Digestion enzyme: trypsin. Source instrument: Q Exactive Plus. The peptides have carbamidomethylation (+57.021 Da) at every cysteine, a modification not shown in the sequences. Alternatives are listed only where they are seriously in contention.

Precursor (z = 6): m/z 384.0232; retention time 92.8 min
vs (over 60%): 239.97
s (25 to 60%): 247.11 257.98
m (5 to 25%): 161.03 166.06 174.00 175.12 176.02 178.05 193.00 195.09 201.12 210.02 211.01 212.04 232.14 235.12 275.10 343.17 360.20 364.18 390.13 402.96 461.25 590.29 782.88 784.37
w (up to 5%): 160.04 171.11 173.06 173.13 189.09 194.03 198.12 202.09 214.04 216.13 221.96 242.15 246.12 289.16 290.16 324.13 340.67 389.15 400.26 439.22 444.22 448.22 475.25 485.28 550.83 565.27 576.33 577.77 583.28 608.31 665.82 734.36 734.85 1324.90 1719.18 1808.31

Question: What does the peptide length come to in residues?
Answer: 20 residues.

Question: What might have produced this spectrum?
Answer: QYDISKPHDTTTKGHETQGR
Assignment confidence: 99%
Lower-ranked matches: none in contention

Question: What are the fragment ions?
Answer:
232.14	y2
175.12	y1
343.17	y3-NH3
275.10	b2-NH3
390.13	b3-NH3
360.20	y3
784.37	y7
461.25	y4
590.29	y5
782.88	y14²⁺
364.18	y6²⁺
734.36	y13²⁺
608.31	y11²⁺
665.82	y12²⁺
389.15	b3-H2O
448.22	y8-NH3²⁺
324.13	internal GHE

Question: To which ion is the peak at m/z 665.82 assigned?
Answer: m/z 665.82 corresponds to y12²⁺, i.e. the last 12 residues (DTTTKGHETQGR), charge 2+.

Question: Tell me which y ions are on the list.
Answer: y1, y2, y3, y4, y5, y6, y7, y11, y12, y13 and y14.

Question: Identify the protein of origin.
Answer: Oleosin 21.2 kDa (At5g40420, Q39165), residues 176 to 195.

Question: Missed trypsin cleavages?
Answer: 1 (after K13).